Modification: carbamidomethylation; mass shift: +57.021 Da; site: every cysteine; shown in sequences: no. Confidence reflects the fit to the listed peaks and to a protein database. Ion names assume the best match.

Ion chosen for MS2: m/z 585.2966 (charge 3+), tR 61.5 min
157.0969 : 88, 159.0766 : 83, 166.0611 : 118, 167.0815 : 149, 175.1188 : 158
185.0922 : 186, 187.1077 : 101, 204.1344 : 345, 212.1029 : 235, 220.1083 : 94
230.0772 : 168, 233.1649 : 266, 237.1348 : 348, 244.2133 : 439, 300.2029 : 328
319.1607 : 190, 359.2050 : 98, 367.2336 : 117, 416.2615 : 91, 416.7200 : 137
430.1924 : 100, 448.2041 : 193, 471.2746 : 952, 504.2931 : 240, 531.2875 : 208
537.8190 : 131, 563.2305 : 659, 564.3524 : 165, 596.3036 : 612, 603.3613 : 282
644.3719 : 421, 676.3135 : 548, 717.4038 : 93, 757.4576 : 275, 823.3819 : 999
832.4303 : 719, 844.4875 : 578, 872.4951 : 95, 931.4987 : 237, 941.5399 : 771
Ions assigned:
y2	204.1344
y3	319.1607
y4	448.2041
y5	563.2305
y6	676.3135
y7	823.3819
b2	237.1348
b5	504.2931
b6	603.3613
b7	717.4038
b7++	359.2050
b8	832.4303
b8++	416.7200
b9	931.4987
y2-NH3	187.1077
y4-H2O	430.1924
int(GV)	157.0969
int(ND)	230.0772
int(PLGV)	367.2336
int(PLGVND)	596.3036
Call: VHPLGVNDVFIDEDGK (confidence 99%)
Modifications: none
Calculated mass: 1752.8683 Da
Precursor error: -0.2 ppm
Share of listed intensity explained: 52%
Cleavages seen: 11 of 15
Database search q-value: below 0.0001
Another precursor seems to contribute: ASAPSLLDQIR (2+), giving b2 159.0766, y1 175.1188, y3 416.2615, y4 531.2875, y5 644.3719, y6 757.4576, y7 844.4875, y8 941.5399

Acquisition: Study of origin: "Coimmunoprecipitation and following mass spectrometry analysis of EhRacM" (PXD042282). Sample species: Entamoeba histolytica HM-1:IMSS. DSP crosslinking, anti-HA agarose immunoprecipitation, HA-peptide elution; SP3 cleanup, reduction/alkylation, on-bead trypsin digestion; nanoLC C18 reverse-phase, Orbitrap Fusion Lumos DDA with HCD; Mascot/Scaffold search. Recorded for this sample: strain: HM-1:IMSS; material: trophozoites; genotype: empty vector (pEhEx-HA mock); treatment: DSP crosslinking; medium: BIS medium; extract: anti-HA co-immunoprecipitation eluate. Enzyme used for proteolysis: trypsin. The spectra were recorded on Orbitrap Fusion Lumos.